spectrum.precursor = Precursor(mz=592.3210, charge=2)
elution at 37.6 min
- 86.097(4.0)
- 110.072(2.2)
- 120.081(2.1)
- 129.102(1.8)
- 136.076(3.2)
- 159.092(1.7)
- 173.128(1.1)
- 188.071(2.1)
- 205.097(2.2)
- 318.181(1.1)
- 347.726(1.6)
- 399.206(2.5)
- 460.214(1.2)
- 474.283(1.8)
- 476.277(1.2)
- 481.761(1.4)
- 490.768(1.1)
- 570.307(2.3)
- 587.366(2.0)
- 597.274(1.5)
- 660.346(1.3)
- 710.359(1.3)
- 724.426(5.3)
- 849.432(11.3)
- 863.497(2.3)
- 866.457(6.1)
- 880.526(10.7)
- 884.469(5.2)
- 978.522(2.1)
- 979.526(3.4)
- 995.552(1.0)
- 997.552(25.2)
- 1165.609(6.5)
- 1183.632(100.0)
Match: STDRHIRLW
Match probability: 0.55
Alternatives: TSDRHIRIW 0.35
The fragments do not clearly separate these candidates.
Observed mass: 1182.627 Da
Peak annotations (first sequence):
parent 1183.632
b7-NH3 849.432
y6 880.526
b7 866.457
y5 724.426
immonium L/I 86.097
y6-NH3 863.497
immonium H 110.072
y1 205.097
y7-NH3 978.522
y4 587.366
y3 474.283
immonium W 159.092
b5 597.274
b8-NH3^2 481.761
b6 710.359
b4 460.214
y2 318.181
y7 995.552

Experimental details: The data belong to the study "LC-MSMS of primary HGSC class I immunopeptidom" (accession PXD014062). The sample derives from Homo sapiens. Recorded for this sample: material: ovarian tumor tissue; clinical group: high-grade serous ovarian carcinoma; extract: MHC class I immunoprecipitated peptides (W6/32). No enzymatic digestion preceded the measurement of these peptides. Spectra from Q Exactive HF.